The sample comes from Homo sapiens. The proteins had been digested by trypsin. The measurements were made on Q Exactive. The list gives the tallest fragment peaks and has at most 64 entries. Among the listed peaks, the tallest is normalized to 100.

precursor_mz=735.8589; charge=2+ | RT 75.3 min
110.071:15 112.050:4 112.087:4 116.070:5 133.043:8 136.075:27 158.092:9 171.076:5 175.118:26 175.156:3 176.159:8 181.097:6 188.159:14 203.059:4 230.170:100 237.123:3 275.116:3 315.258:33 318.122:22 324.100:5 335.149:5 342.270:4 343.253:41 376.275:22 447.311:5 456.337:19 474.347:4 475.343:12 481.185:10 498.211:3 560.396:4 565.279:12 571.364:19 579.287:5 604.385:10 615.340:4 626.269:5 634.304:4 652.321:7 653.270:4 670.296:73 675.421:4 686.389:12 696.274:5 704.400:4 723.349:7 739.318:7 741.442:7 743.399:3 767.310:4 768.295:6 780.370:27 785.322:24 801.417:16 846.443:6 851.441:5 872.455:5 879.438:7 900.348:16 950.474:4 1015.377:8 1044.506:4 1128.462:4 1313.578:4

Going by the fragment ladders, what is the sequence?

Precursor record: m/z 735.8589 | charge 2+ | neutral mass 1469.703 Da.

For the y series, read from the C-terminus and start from water plus a proton (19.018):
y1 175.118: +156.100 = R
y2 335.149: +160.031 = C(+57.02)
y3 498.211: +163.062 = Y
y5 670.296: +172.085 = a gap that may be A + T (this step gives no order)
y6 785.322: +115.026 = a mass that would fit D
y7 900.348: +115.026 = D
y8 1015.377: +115.029 = a mass that would fit D
y9 1128.462: +113.085 = L/I
From the last y ion to the whole peptide (MH+): 342.25 = L/I with the terminal +229.16

Here is the b series, read from the N-terminus and starting from a proton (1.007):
b1 343.253: +342.246 = L/I with the terminal +229.16
b2 456.337: +113.084 = L/I
b3 571.364: +115.027 = a mass that would fit D
b4 686.389: +115.025 = D
b5 801.417: +115.028 = a mass that would fit D
b6 872.455: +71.038 = A

Given the precursor mass, the b ion at 872.455 and the y ion at 498.211 break bonds that are 101.05 apart: T

Putting the steps together: (+229.16)-LL[115.027]D[115.028]ATYC(+57.02)R. This is not a full sequence. Read L as L or I.

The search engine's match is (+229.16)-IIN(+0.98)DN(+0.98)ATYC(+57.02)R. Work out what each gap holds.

115.027 Da is N(+0.98), whose residues add up to 115.027.
115.028 Da is N(+0.98), whose residues add up to 115.027.
Its calculated mass is 1469.702 Da, and the precursor gives 1469.703.

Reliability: firm
Annotation: y1 (175.118), y2 (335.149), y3 (498.211), y5 (670.296), y6 (785.322), y7 (900.348), y8 (1015.377), y9 (1128.462), b1 (343.253), b2 (456.337), b3 (571.364), b4 (686.389), b5 (801.417), b6 (872.455), y1-NH3 (158.092), y2-NH3 (318.122), y3-NH3 (481.185), y5-NH3 (653.270), y6-H2O (767.310), y6-NH3 (768.295), a1 (315.258), internal YC(+57.02) (324.100), imm R-NH3 (112.087), imm C(cam) (133.043), imm Y (136.075), intact tag (230.170)